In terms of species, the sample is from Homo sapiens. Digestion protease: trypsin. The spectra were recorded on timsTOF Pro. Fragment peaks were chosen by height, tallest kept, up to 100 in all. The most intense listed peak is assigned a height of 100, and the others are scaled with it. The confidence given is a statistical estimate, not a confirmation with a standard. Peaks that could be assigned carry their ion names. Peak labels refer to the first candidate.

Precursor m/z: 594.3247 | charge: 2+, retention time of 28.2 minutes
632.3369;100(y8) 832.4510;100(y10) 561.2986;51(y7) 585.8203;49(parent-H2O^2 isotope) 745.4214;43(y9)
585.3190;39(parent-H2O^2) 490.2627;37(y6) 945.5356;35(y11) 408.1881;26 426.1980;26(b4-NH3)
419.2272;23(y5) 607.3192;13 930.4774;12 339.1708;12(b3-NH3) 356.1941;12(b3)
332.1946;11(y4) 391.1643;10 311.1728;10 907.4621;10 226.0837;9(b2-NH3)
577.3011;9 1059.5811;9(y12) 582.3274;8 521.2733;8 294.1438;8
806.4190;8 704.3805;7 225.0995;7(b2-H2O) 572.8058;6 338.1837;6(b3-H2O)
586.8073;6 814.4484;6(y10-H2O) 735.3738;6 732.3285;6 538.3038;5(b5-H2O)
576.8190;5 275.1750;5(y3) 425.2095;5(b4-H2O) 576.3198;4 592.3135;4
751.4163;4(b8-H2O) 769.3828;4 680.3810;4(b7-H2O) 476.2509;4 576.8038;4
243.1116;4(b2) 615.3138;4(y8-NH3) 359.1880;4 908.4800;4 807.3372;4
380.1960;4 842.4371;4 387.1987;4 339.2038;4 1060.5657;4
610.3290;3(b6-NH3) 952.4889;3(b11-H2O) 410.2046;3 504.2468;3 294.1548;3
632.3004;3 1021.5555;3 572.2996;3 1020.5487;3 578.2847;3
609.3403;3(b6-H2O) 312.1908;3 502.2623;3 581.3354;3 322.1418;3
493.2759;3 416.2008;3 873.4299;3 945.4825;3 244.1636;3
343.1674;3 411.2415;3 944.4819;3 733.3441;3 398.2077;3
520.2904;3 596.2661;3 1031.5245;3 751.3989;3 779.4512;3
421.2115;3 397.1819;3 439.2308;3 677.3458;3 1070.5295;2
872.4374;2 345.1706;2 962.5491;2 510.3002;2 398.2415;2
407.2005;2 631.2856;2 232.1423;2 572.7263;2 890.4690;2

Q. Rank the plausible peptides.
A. QNISLAAASGGAK, probability 99%

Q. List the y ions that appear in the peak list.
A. y3, y4, y5, y6, y7, y8, y9, y10, y11 and y12.

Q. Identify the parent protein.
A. Cytoplasmic dynein 1 heavy chain 1 (DYNC1H1, Q14204), residues 4490 to 4502.

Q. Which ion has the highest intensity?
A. It is y8 at m/z 632.3369: the last 8 residues (AAASGGAK), charge 1+.

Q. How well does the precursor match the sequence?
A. Theoretical m/z 594.3226; mass error +3.6 ppm.